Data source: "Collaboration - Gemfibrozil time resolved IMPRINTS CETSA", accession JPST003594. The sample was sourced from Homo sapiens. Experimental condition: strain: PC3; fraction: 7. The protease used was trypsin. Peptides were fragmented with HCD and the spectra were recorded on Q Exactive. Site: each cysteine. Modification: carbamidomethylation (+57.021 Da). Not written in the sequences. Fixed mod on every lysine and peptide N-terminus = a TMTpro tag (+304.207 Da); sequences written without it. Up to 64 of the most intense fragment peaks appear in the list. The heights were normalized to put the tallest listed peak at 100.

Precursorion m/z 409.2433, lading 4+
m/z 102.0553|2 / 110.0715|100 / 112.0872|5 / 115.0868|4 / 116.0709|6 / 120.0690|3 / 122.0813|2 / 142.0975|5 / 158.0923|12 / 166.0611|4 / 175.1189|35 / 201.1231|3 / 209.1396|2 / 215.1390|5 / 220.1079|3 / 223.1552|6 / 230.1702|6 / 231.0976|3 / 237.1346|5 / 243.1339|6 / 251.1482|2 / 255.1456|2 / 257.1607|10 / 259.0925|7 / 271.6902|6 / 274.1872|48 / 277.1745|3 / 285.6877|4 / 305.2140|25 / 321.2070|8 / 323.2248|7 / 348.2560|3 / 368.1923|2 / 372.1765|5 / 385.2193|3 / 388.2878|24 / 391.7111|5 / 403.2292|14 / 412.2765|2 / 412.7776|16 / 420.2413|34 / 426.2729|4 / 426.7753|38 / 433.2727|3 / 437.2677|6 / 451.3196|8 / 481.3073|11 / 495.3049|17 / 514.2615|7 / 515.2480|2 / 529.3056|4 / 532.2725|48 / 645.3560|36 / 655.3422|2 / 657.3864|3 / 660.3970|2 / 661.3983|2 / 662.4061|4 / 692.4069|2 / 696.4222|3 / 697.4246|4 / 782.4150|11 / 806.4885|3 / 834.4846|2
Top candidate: DKHIEEVR 99%
Mods: only the fixed ones
Calculated monoisotopic mass: 1632.9444 Da
Mass error: -0.2 ppm
Matched intensity: 73%
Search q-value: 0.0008
From protein: Stathmin (STMN1, P16949)
Position in protein: 127-134
Species: Homo sapiens
Precursor neutral mass: 1632.944 Da
Marked peaks: imm(E) (102.0553) | imm(H) (110.0715) | imm(R-NH3) (112.0872) | y1-NH3 (158.0923) | y1 (175.1189) | internal IE-CO (215.1390) | internal HI-CO (223.1552) | internal EE-CO (231.0976) | internal IE (243.1339) | internal HI (251.1482) | y2-NH3 (257.1607) | internal EE (259.0925) | y2 (274.1872) | tag ion (305.2140) | internal IEE (372.1765) | y3-H2O (385.2193) | y6²⁺ (391.7111) | y3 (403.2292) | b1 (420.2413) | b2²⁺ (426.7753) | b3²⁺ (495.3049) | y4-H2O (514.2615) | y4-NH3 (515.2480) | y4 (532.2725) | y5 (645.3560) | y6 (782.4150)